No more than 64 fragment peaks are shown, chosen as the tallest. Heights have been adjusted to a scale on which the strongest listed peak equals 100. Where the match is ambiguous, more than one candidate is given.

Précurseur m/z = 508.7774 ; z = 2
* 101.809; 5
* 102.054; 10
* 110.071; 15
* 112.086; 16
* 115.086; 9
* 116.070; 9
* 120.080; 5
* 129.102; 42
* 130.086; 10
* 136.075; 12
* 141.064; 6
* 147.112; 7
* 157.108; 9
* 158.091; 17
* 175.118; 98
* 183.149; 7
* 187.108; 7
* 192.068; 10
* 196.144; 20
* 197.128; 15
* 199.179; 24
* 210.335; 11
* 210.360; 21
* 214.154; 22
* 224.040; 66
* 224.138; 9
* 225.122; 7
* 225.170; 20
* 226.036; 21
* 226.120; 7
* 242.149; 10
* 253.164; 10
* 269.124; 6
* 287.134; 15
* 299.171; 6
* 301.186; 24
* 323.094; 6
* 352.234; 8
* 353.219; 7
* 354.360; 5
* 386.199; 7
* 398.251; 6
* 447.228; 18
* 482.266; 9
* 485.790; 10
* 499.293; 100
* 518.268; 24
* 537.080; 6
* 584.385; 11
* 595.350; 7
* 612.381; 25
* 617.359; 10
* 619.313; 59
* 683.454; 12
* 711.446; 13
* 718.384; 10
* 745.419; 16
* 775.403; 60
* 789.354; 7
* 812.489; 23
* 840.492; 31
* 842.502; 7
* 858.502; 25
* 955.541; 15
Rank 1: QLGVTAGASGR (confidence 0.99)
Monoisotopic mass: 1015.5411 Da
Precursor mass error: -0.8 ppm
Matched intensity: 34%
Backbone bonds with an ion: 6 of 10
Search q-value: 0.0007
Measured neutral mass: 1015.540 Da
Order not shown by the fragments: Q1-L2, G7-G10
Peak annotations:
* 101.809; 5 [none]
* 102.054; 10 [none]
* 110.071; 15 [none]
* 112.086; 16 [immonium R-NH3]
* 115.086; 9 [none]
* 116.070; 9 [none]
* 120.080; 5 [none]
* 129.102; 42 [none]
* 130.086; 10 [none]
* 136.075; 12 [none]
* 141.064; 6 [none]
* 147.112; 7 [none]
* 157.108; 9 [y1-H2O]
* 158.091; 17 [y1-NH3]
* 175.118; 98 [y1]
* 183.149; 7 [none]
* 187.108; 7 [none]
* 192.068; 10 [none]
* 196.144; 20 [none]
* 197.128; 15 [none]
* 199.179; 24 [none]
* 210.335; 11 [none]
* 210.360; 21 [none]
* 214.154; 22 [a2]
* 224.040; 66 [none]
* 224.138; 9 [b2-H2O]
* 225.122; 7 [b2-NH3]
* 225.170; 20 [none]
* 226.036; 21 [none]
* 226.120; 7 [none]
* 242.149; 10 [b2]
* 253.164; 10 [none]
* 269.124; 6 [none]
* 287.134; 15 [internal AGAS]
* 299.171; 6 [b3]
* 301.186; 24 [none]
* 323.094; 6 [none]
* 352.234; 8 [none]
* 353.219; 7 [none]
* 354.360; 5 [none]
* 386.199; 7 [none]
* 398.251; 6 [none]
* 447.228; 18 [y5]
* 482.266; 9 [b5-NH3]
* 485.790; 10 [none]
* 499.293; 100 [none]
* 518.268; 24 [y6]
* 537.080; 6 [none]
* 584.385; 11 [none]
* 595.350; 7 [none]
* 612.381; 25 [none]
* 617.359; 10 [none]
* 619.313; 59 [y7]
* 683.454; 12 [none]
* 711.446; 13 [none]
* 718.384; 10 [y8]
* 745.419; 16 [none]
* 775.403; 60 [y9]
* 789.354; 7 [none]
* 812.489; 23 [none]
* 840.492; 31 [none]
* 842.502; 7 [none]
* 858.502; 25 [none]
* 955.541; 15 [none]
Further peaks fit a co-eluting peptide: RLQTIVER (2+, m/z 507.81): b3 398.251 | b4 499.293 | b5 612.381 | y5 617.359 | b6 711.446 | y6 745.419 | b7 840.492 | y7 858.502

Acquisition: The enzyme used for digestion was trypsin. Mass spectrometer used: Q Exactive HF.